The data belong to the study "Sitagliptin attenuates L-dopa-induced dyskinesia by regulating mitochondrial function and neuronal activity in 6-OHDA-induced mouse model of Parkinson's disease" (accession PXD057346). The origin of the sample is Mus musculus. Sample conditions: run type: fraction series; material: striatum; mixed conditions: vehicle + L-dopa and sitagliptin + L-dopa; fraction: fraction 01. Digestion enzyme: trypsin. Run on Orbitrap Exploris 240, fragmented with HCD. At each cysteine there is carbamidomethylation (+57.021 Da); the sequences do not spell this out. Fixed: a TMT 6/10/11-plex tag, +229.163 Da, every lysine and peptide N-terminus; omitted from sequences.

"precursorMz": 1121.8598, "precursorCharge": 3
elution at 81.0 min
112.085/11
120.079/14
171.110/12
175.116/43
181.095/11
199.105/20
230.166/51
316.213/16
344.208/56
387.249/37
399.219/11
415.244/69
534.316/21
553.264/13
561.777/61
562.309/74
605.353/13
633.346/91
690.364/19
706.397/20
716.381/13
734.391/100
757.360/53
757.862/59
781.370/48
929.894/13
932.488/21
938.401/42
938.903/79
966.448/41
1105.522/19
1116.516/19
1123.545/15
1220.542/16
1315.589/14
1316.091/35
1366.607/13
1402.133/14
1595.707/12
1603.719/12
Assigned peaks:
- 175.116: y1 +R
- 781.370: y7
- 966.448: y9 +GQ
- 561.777: y10++ +R
- 757.360: y13++ +YLD
- 938.401: y16++ +SCD
- 1315.589: y23++
- 344.208: b1 +N
- 415.244: b2 +A
- 562.309: b3 +F
- 633.346: b4 +A
- 734.391: b5 +T
- 932.488: b7 +PT
- 1105.522: y10-NH3
- 553.264: y10-NH3++
- 1220.542: y11-NH3
- 929.894: y16-NH3++
- 716.381: b5-H2O
- 316.213: a1
- 387.249: a2
- 534.316: a3
- 605.353: a4
- 706.397: a5
- 171.110: internal TP-CO
- 181.095: internal TP-H2O
- 199.105: internal TP
- 399.219: internal PTIS
- 112.085: R-NH3 immonium
- 120.079: F immonium
- 230.166: whole tag
- 757.862: y13++ isotope
- 938.903: y16++ isotope
- 1316.091: y23++ isotope
Matches: {"NAFATPTISLQDSCDYLDRGQPTSSFSR": "90%"}
Mods: only the fixed ones
Molecular formula: C141[13C]4H224N39[15N]O50S
Monoisotopic mass: 3362.6040 Da
Observed mass: 3362.558 Da
Order not shown by the fragments: P6-T7, I8-D12, S13-D15, Y16-D18, G20-Q21, P22-S27